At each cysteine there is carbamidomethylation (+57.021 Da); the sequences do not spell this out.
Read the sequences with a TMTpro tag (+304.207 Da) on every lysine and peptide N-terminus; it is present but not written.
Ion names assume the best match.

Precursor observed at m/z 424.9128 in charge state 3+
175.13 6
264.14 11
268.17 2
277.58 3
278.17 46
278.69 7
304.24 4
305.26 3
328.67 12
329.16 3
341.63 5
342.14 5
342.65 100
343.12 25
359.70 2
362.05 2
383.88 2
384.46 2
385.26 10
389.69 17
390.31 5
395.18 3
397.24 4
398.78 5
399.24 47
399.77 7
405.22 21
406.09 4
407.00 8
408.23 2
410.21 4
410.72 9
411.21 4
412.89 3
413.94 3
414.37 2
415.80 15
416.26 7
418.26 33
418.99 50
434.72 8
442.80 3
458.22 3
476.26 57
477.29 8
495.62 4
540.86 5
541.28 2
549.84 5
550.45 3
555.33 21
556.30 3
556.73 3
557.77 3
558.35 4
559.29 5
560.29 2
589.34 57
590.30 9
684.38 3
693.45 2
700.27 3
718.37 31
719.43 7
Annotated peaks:
y1	175.13
b2^2	278.17
y2	304.24
b3^2	342.65
y6^2	359.70
b4^2	399.24
y3	405.22
y3 M+1	406.09
b1	418.26
p-18^3	418.99
b5^2	434.72
y4	476.26
y4 M+1	477.29
b7^2	549.84
b2	555.33
b2 M+1	556.30
y5	589.34
y5 M+1	590.30
b3	684.38
y6	718.37
y6 M+1	719.43
Likeliest peptide: LHELATER
Assignment confidence: 0.99
Elemental formula: C49[13C]7H94N14[15N]2O17; Calculated mass: 1271.7158 Da; Error: +0.6 ppm; Explained intensity: 69%; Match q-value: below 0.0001; Source protein: Long-chain-fatty-acid--CoA ligase (KY5_0297c, A0A291Q1D9); Residues: 35-42; Measured neutral mass: 1271.717 Da; Order not shown by the fragments: none

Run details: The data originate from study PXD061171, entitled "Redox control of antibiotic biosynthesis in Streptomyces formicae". The sample under study is from Streptomyces formicae. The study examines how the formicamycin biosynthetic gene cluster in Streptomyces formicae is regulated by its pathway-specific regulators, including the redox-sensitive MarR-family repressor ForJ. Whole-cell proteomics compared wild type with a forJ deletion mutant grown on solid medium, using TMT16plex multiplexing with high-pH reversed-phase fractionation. Recorded for this sample: material: whole-cell biomass; medium: SFM agar; time: 5 days growth. The protein sample was treated with trypsin for digestion. Run on Orbitrap Eclipse, fragmented with CID. Low-resolution MS/MS; allow 0.5 m/z on fragment masses.